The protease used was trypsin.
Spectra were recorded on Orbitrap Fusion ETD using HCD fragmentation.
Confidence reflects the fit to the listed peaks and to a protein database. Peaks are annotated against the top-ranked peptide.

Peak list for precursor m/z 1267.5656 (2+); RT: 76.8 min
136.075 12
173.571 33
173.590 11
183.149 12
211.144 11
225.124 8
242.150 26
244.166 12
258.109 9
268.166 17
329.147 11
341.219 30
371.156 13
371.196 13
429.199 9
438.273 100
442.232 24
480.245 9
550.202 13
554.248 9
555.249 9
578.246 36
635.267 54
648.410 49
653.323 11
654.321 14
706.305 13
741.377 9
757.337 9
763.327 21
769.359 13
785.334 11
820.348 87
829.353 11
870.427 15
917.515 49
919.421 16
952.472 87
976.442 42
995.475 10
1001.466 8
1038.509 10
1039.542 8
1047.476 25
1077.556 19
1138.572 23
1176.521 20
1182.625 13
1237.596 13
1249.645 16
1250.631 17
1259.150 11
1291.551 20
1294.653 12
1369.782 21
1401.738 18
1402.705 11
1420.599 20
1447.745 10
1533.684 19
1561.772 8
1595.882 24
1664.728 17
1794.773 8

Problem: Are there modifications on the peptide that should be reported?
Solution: Reportable modification: yes; methylthio (MMTS) blocking on C25.

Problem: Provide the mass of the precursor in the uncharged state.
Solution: 2533.117 Da, calculated as (m/z − 1.00728) × 2.

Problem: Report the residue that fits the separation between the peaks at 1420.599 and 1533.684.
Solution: The gap equals 113.085 and corresponds to leucine or isoleucine (L/I), which has a residue mass of 113.084.

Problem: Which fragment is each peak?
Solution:
- 578.246: y6
- 635.267: y7 +G
- 706.305: y8 +A
- 763.327: y9 +G
- 820.348: y10 +G
- 919.421: y11 +V
- 976.442: y12 +G
- 1047.476: y13 +A
- 1176.521: y14 +E
- 1291.551: y15 +D
- 1420.599: y16 +E
- 1533.684: y17 +L
- 1664.728: y18 +M
- 242.150: b2 +LQ
- 371.196: b3 +E
- 442.232: b4 +A
- 741.377: b7 +LDA
- 870.427: b8 +E
- 1001.466: b9 +M
- 225.124: b2-NH3
- 653.323: b6-NH3
- 258.109: int(EAG)
- 329.147: int(QEA)
- 429.199: int(EALD)

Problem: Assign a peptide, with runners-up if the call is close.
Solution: LQEALDAEMLEDEAGVGGAGPGGAC(mmts)K
Assignment confidence: confident
Probable co-eluting peptide: GIPLPTGDTSPEPELLPGDPLPPPK, charge 2, m/z 1267.68; its peaks: y2 244.166, b3 268.166, y3 341.219, y4 438.273, y6 648.410, y9 917.515, y13 1369.782, y15 1595.882